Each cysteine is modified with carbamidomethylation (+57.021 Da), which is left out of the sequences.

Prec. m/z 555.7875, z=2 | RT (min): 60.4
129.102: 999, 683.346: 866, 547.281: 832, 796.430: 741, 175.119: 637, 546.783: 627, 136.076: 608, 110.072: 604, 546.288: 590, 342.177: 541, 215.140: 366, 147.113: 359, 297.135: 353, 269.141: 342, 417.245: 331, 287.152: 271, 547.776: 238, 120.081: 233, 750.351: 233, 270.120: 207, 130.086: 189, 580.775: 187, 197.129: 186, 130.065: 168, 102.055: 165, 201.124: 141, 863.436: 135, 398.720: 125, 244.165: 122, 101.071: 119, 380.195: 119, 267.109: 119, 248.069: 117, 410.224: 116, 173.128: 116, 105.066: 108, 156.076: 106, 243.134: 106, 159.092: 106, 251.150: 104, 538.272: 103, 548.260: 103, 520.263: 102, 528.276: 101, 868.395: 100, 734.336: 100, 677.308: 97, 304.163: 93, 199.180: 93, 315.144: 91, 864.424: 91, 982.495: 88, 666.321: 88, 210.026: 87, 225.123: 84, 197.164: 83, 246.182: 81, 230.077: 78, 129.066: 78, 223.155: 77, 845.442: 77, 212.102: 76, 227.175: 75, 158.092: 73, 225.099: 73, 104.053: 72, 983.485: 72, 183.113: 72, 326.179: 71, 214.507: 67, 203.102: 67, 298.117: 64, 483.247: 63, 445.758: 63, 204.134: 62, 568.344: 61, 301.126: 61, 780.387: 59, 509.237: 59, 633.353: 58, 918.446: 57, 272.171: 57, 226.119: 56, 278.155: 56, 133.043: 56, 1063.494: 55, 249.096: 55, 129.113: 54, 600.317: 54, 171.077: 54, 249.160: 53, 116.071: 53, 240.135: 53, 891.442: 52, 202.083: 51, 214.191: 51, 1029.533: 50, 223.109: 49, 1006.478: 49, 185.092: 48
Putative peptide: QWLHEIER [firm, 99%]
Formula: C50H75N15O14
Calculated mass: 1109.5618 Da
Explained intensity: 53%
Backbone bonds with an ion: 6 of 7
Neutral mass: 1109.560 Da
Residues the ladder does not order: Q1-W2
Fragment assignments:
101.071: a1
102.055: E immonium
110.072: H immonium
129.113: R immonium
158.092: y1-NH3
159.092: W immonium
175.119: y1
215.140: internal EI-CO
223.155: internal LH-CO
225.123: internal EI-H2O
243.134: internal EI
249.096: internal HE-H2O
251.150: internal LH
267.109: internal HE
287.152: a2
297.135: b2-H2O
298.117: b2-NH3
304.163: y2
315.144: b2
342.177: y5++
380.195: internal LHE
398.720: y6++
417.245: y3
483.247: y7-NH3++
509.237: internal HEIE
528.276: y4-H2O
546.288: y4
546.783: parent-H2O++
547.281: parent-H2O++ 13C
548.260: b4-NH3
666.321: y5-NH3
677.308: b5-NH3
683.346: y5
796.430: y6
918.446: b7-H2O

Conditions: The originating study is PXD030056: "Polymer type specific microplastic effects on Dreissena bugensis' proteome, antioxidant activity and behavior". Material from Dreissena rostriformis bugensis was analysed. Sample conditions: material: digestive gland. Protease used: trypsin. Spectra were acquired on Q Exactive HF-X.